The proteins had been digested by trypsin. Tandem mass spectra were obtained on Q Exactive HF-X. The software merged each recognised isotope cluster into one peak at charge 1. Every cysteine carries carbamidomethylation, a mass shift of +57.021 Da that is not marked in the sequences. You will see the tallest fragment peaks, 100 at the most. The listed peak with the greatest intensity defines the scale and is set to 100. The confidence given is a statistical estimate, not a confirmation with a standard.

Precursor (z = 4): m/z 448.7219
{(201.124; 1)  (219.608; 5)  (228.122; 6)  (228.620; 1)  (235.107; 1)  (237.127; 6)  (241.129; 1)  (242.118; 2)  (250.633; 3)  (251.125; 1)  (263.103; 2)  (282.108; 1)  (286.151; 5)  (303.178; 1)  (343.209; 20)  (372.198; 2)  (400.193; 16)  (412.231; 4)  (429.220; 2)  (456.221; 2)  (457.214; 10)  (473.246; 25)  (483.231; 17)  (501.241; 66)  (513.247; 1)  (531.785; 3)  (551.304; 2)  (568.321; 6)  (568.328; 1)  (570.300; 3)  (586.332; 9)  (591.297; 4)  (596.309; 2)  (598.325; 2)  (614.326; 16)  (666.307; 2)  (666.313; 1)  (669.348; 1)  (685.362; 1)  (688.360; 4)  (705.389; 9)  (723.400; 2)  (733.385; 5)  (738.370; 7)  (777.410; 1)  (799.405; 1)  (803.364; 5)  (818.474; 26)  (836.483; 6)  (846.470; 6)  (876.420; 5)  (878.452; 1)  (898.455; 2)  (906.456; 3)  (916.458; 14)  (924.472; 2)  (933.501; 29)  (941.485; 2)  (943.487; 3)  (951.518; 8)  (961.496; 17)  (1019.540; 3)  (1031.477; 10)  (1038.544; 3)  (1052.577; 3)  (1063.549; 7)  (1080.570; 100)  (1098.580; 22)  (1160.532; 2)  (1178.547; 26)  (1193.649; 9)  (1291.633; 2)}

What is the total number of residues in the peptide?
The peptide is 14 residues long.

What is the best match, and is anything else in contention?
{"RENTLFDIHRS(+79.97)PAR": "almost certain"}

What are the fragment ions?
y3 (343.209) | y5 (666.307) | y6 (803.364) | y7 (916.458) | y8 (1031.477) | y9 (1178.547) | y10 (1291.633) | b2 (286.151) | b3 (400.193) | b4 (501.241) | b4^2 (251.125) | b5 (614.326) | b7 (876.420) | y4-H3PO4 (412.231) | y5-H3PO4 (568.328) | y6-H3PO4 (705.389) | y7-H3PO4 (818.474) | y8-H3PO4 (933.501) | y9-H3PO4 (1080.570) | y9-H2O (1160.532) | y10-H3PO4 (1193.649) | b4-H2O (483.231) | b4-H2O^2 (242.118) | b5-H2O (596.309) | a3 (372.198) | a4 (473.246) | a5 (586.332) | int FD-CO (235.107) | int FD (263.103) | int FDIH (513.247)

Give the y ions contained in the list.
y3, y5, y6, y7, y8, y9 and y10.

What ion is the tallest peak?
m/z 1080.570 is due to y9-H3PO4, that is, the last 9 residues (FDIHRSPAR), charge 1+ after loss of phosphoric acid.